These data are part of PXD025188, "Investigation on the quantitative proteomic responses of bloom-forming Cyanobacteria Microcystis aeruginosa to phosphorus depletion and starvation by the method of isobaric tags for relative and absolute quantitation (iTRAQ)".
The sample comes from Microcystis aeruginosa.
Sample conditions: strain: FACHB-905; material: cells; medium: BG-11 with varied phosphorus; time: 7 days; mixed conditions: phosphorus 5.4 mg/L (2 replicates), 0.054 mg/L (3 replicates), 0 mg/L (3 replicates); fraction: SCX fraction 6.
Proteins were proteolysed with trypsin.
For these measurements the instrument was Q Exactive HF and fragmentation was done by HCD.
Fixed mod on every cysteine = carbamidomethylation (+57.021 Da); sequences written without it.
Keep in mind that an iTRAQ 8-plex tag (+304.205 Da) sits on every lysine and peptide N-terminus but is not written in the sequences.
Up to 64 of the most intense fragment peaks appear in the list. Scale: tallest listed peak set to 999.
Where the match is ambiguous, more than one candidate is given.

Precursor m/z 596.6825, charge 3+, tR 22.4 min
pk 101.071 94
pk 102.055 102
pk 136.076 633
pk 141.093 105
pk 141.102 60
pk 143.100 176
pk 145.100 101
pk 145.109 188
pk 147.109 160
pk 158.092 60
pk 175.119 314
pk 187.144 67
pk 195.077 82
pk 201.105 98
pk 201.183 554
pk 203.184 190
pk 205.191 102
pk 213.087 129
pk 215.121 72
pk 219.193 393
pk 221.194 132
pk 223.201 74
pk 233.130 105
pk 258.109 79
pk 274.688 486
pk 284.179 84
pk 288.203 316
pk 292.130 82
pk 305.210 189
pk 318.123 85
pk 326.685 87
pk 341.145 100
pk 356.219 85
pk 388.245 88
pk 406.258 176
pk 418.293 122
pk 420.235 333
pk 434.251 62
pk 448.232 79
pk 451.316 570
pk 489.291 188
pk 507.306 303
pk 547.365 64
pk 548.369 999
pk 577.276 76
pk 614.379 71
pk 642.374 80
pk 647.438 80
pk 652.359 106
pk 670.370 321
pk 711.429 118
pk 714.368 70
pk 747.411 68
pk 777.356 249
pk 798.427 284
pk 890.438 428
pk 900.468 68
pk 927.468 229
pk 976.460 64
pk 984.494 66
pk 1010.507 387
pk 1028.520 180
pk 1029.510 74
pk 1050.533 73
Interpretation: TTYQETIVPK (almost certain, 99%)
Mods: only the fixed ones | Chemical formula: C67[13C]14H134N18[15N]2O24 | Mass error: -1.9 ppm | Intensity explained: 48% | Backbone bonds with an ion: 9 of 9 | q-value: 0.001 | Species: Microcystis aeruginosa | Order not shown by the fragments: none
Identified fragments: immonium Q (101.071), immonium E (102.055), immonium Y (136.076), internal QE (258.109), y2++ (274.688), internal YQ (292.130), whole tag (305.210), b1+ (406.258), y1+ (451.316), b2-H2O+ (489.291), b2+ (507.306), y2+ (548.369), a3+ (642.374), y3+ (647.438), b3-H2O+ (652.359), b3+ (670.370), b4+ (798.427), b5+ (927.468), b6-H2O+ (1010.507), b6+ (1028.520)